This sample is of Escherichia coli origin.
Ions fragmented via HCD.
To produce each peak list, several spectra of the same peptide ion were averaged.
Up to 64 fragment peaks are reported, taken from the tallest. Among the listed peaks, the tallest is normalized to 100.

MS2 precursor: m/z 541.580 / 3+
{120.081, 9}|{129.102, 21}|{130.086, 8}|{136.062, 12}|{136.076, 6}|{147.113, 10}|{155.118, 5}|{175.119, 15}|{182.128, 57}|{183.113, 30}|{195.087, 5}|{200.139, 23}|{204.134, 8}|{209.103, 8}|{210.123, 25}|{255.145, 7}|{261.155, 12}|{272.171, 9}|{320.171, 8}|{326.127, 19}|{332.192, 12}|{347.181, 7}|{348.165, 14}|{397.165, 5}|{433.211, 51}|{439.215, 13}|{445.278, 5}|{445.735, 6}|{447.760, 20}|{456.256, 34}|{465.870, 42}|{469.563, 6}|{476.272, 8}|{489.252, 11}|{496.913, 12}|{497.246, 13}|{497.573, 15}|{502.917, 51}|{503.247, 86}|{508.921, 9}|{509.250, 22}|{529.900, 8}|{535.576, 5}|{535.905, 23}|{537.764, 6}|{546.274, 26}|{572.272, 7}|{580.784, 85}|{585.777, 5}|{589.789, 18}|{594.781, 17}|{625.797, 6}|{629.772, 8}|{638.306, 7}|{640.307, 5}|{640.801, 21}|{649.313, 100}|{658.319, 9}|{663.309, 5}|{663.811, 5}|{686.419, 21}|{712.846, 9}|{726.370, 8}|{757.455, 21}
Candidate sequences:
#1 QVH[+79.9663]SNSFMRPSPR	0.99
PTMs: phosphorylation on H3
Elemental formula: C65H104N23O22PS
Theoretical neutral mass: 1621.7185 Da
Bond coverage: 8 of 12
From protein: Cell shape-determining protein MreB (mreB, P0A9X4)
Stretches of unproven order: Q1-V2, F7-R9, P10-S11
Annotation:
{120.081, 9} imm(F)|{129.102, 21} unknown|{130.086, 8} unknown|{136.062, 12} unknown|{136.076, 6} unknown|{147.113, 10} unknown|{155.118, 5} unknown|{175.119, 15} y1|{182.128, 57} unknown|{183.113, 30} unknown|{195.087, 5} unknown|{200.139, 23} a2|{204.134, 8} unknown|{209.103, 8} unknown|{210.123, 25} b2-H2O|{255.145, 7} y2-NH3|{261.155, 12} unknown|{272.171, 9} y2|{320.171, 8} unknown|{326.127, 19} unknown|{332.192, 12} unknown|{347.181, 7} unknown|{348.165, 14} unknown|{397.165, 5} unknown|{433.211, 51} unknown|{439.215, 13} unknown|{445.278, 5} unknown|{445.735, 6} y7 2+|{447.760, 20} unknown|{456.256, 34} y4|{465.870, 42} y11 3+|{469.563, 6} unknown|{476.272, 8} unknown|{489.252, 11} y8 2+|{496.913, 12} unknown|{497.246, 13} unknown|{497.573, 15} unknown|{502.917, 51} unknown|{503.247, 86} unknown|{508.921, 9} precursor-H3PO4 3+|{509.250, 22} unknown|{529.900, 8} unknown|{535.576, 5} precursor-H2O 3+|{535.905, 23} precursor-NH3 3+|{537.764, 6} y9-NH3 2+|{546.274, 26} y9 2+|{572.272, 7} unknown|{580.784, 85} y10-H2O 2+|{585.777, 5} unknown|{589.789, 18} y10 2+|{594.781, 17} unknown|{625.797, 6} unknown|{629.772, 8} unknown|{638.306, 7} unknown|{640.307, 5} unknown|{640.801, 21} unknown|{649.313, 100} unknown|{658.319, 9} unknown|{663.309, 5} unknown|{663.811, 5} unknown|{686.419, 21} unknown|{712.846, 9} unknown|{726.370, 8} y6-NH3|{757.455, 21} unknown